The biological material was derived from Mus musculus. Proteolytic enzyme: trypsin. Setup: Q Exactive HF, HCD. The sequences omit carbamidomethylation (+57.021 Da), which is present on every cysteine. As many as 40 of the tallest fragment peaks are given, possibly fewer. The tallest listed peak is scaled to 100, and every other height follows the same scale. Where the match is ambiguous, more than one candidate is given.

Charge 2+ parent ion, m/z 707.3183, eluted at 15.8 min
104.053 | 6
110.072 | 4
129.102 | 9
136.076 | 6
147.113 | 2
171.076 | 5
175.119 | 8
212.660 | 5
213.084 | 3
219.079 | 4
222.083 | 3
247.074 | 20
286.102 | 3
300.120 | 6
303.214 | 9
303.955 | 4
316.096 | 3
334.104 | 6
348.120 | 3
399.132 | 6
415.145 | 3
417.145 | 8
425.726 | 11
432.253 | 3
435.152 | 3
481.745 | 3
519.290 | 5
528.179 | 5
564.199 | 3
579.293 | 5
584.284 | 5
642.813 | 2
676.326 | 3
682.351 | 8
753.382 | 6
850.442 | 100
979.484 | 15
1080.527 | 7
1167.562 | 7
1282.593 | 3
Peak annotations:
- y1, 175.119
- y2, 303.214
- y3, 432.253
- y4, 519.290
- y5, 682.351
- y6, 753.382
- y7, 850.442
- y7^2, 425.726
- y8, 979.484
- y9, 1080.527
- y10, 1167.562
- y10^2, 584.284
- y11, 1282.593
- b2, 247.074
- b3, 334.104
- b4, 435.152
- b5, 564.199
- b3-H2O, 316.096
- b4-H2O, 417.145
- a2, 219.079
- internal-PAYSEK, 676.326
- imm(M), 104.053
- imm(Y), 136.076
Suggested sequence: MDSTEPAYSEKR, probability 0.99
Mods: none | Calculated mass: 1412.6242 Da | Cleavages seen: 11 of 11 | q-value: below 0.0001 | Protein match: Elongation factor 1-alpha 2 (Eef1a2, P62631) | Protein positions: 155-166 | Organism: Mus musculus | Observed mass: 1412.622 Da | Residues the ladder does not order: none